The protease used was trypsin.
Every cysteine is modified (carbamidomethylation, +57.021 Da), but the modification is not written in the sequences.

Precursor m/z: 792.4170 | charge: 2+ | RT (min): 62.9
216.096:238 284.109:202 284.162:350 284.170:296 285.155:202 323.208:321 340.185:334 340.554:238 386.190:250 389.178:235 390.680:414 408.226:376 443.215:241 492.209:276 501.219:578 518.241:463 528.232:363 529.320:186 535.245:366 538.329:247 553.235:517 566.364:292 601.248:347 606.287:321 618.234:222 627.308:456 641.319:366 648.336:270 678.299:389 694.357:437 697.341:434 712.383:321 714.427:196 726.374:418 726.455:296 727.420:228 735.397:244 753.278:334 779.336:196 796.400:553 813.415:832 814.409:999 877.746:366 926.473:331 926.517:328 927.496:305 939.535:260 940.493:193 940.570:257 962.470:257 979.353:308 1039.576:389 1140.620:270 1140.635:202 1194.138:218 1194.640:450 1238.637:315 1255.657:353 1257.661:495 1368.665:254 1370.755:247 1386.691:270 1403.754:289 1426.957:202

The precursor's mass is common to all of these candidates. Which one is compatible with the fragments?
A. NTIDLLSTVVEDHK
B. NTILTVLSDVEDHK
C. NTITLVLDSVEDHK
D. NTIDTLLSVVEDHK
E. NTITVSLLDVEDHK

D
Matching the b and y ions to the spectrum gives 8 for A, 6 for B, 6 for C, 10 for D and 6 for E.

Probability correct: 99%
Peak labels: 216.096: b2 | 284.170: y2 | 443.215: internal VVED | 528.232: y4 | 627.308: y5 | 641.319: b6-NH3 | 726.374: y6 | 735.397: y13++ | 813.415: y7 | 940.493: b9-NH3 | 1039.576: y9 | 1140.620: y10 | 1238.637: y11-NH3 | 1255.657: y11